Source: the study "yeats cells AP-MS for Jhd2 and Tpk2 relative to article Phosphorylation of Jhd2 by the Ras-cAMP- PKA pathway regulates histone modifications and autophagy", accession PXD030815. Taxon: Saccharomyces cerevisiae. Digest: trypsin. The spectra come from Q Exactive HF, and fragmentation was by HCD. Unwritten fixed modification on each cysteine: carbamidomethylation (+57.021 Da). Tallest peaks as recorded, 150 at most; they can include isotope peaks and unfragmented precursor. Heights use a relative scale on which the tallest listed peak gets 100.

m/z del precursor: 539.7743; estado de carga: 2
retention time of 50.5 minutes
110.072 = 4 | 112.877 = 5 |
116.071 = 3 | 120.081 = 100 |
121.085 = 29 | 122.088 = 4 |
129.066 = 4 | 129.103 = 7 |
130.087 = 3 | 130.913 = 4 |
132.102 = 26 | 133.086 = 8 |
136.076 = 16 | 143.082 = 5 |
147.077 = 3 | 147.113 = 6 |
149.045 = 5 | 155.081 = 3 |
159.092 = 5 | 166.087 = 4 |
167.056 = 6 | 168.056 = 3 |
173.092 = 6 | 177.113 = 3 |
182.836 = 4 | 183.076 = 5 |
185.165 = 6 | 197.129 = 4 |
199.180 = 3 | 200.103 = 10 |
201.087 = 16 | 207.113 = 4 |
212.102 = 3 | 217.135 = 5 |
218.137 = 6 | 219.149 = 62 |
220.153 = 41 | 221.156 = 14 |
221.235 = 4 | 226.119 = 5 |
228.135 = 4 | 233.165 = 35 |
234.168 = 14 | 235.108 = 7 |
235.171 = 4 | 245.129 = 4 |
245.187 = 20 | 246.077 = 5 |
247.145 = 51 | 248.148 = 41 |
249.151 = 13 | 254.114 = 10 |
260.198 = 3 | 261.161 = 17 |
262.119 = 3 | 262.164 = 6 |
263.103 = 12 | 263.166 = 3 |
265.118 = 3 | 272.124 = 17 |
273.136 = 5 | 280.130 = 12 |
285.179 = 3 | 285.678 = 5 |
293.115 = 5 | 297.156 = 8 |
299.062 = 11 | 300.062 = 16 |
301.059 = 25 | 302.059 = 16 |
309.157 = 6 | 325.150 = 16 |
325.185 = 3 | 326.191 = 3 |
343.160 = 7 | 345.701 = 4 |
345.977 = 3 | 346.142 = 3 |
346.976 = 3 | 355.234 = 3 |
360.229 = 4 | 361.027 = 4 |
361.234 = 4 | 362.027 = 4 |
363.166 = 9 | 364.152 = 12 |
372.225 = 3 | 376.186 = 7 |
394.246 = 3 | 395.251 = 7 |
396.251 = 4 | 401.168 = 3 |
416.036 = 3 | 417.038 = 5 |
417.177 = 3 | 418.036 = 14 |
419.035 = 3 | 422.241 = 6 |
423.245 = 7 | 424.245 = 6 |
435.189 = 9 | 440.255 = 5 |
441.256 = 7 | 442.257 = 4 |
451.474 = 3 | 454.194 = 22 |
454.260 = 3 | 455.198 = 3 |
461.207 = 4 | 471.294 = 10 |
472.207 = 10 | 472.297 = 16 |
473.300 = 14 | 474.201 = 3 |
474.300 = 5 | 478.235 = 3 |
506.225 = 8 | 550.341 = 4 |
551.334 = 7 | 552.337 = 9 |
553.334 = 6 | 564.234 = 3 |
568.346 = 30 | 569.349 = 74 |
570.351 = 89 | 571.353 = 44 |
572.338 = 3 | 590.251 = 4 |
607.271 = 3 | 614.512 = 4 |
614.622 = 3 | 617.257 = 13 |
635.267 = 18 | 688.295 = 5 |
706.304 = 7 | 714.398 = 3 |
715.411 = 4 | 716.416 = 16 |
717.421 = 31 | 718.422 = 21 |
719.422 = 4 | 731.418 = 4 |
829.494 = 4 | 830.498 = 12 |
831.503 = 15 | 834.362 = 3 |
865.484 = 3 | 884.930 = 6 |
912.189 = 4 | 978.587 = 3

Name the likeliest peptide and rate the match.
EAAAEYAQLL
Chance of being right: 99%

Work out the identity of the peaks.
| m/z | ion |
|---|---|
| 132.102 | y1 |
| 136.076 | immonium Y |
| 173.092 | a2 |
| 183.076 | b2-H2O |
| 201.087 | b2 |
| 245.187 | y2 |
| 254.114 | b3-H2O |
| 272.124 | b3 |
| 325.150 | b4-H2O |
| 343.160 | b4 |
| 355.234 | y3-H2O |
| 454.194 | b5-H2O |
| 455.198 | b5-H2O isotope |
| 472.207 | b5 |
| 607.271 | a6 |
| 617.257 | b6-H2O |
| 635.267 | b6 |
| 688.295 | b7-H2O |
| 706.304 | b7 |
| 834.362 | b8 |

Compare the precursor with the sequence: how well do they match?
The calculated m/z equals 539.7744; accordingly, the error equals -0.2 ppm.

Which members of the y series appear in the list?
y1 and y2.

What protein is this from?
Small ribosomal subunit protein eS6A (RPS6A, P0CX37), residues 203 to 212.

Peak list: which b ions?
b2, b3, b4, b5, b6, b7 and b8.